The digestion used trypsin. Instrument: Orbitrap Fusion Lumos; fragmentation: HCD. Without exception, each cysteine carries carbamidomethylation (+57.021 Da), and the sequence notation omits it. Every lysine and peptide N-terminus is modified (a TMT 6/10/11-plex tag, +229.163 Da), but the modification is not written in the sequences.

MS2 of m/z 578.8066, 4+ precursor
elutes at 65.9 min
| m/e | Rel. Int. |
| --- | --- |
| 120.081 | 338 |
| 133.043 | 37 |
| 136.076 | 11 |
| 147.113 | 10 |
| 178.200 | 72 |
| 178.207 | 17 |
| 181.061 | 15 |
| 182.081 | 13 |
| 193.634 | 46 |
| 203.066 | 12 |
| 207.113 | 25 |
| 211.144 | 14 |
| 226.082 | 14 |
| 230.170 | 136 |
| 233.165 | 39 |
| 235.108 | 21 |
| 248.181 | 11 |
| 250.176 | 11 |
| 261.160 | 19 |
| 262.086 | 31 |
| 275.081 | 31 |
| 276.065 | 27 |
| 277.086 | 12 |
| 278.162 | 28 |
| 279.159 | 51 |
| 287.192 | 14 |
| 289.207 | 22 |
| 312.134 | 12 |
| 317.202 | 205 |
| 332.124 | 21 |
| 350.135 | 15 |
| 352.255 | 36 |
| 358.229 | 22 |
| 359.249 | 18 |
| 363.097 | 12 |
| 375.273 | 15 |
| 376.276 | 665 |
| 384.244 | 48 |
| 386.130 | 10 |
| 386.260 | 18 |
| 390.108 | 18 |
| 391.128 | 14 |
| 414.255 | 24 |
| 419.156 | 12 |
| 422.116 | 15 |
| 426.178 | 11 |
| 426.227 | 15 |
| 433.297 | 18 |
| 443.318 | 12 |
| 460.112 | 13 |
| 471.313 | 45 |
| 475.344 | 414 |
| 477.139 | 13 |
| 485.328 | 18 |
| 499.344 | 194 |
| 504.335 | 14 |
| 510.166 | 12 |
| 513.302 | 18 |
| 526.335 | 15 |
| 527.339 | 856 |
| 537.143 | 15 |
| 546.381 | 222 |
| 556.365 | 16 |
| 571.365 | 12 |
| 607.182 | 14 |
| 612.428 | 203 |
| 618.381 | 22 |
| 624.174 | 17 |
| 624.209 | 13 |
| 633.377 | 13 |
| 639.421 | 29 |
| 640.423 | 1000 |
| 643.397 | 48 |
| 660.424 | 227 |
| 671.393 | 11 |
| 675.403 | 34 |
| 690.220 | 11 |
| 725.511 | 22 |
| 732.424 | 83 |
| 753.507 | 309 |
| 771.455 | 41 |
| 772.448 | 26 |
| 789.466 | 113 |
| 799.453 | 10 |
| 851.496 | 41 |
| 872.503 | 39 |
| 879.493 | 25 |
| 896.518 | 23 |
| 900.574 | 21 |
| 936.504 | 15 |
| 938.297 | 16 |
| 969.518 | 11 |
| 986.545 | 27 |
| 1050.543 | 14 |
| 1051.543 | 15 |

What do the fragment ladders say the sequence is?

A neutral mass of 2311.197 Da follows from the precursor at m/z 578.8066 with charge 4+.

y series, read from the C-terminus, beginning at water plus a proton (19.018):
y1 376.276: +357.258 = K(+229.16)
y2 475.344: +99.068 = V
y3 546.381: +71.037 = A
y4 660.424: +114.043 = N
y5 789.466: +129.042 = E
y6 936.504: +147.038 = M(+15.99)
y7 1050.543: +114.039 = N
The whole peptide (MH+) lies 1261.66 above the last y ion, matching a gap of unknown composition

b ladder, starting at 1.007 for a proton, read from the N-terminus:
b1 317.202: +316.195 = S with the terminal +229.16
b2 414.255: +97.053 = P
b3 527.339: +113.084 = L/I
b4 640.423: +113.084 = L/I
b5 753.507: +113.084 = L/I
b6 900.574: +147.067 = F

From b 900.574, y 1050.543 and the neutral mass: 362.09 = a gap of unknown composition

Partial sequence: SPLLLF[362.09]NM[Oxidation]ENAVK. Mass does not tell L from I, so L stands for either.

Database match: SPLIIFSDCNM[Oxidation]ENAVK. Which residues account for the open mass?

SDC[Carbamidomethyl] accounts for the 362.09 gap (calc. 362.090).
Peptide mass: 2311.196 Da (calculated).

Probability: 99%
Assignments:
ion	m/z
immonium F	120.081
immonium C(cam)	133.043
int(SD)	203.066
int(FS-CO)	207.113
int(PL)	211.144
tag ion	230.170
int(IF-CO)	233.165
int(FS)	235.108
int(IF)	261.160
int(NM[Oxidation])	262.086
int(CN)	275.081
int(DC)	276.065
int(M[Oxidation]E)	277.086
a1	289.207
b1	317.202
int(FSD-H2O)	332.124
int(FSD)	350.135
y1-NH3	359.249
int(SDC)	363.097
y1	376.276
a2	386.260
int(DCN)	390.108
int(NM[Oxidation]E)	391.128
b2	414.255
int(CNM[Oxidation])	422.116
y2	475.344
int(SDCN)	477.139
a3	499.344
int(FSDC)	510.166
b3	527.339
int(DCNM[Oxidation])	537.143
y3	546.381
a4	612.428
b4	640.423
y4-NH3	643.397
y4	660.424
a5	725.511
b5	753.507
y5-H2O	771.455
y5	789.466
y6-CH4SO	872.503
b6	900.574
y6	936.504
y7-CH4SO	986.545
y7	1050.543
y7 iso1	1051.543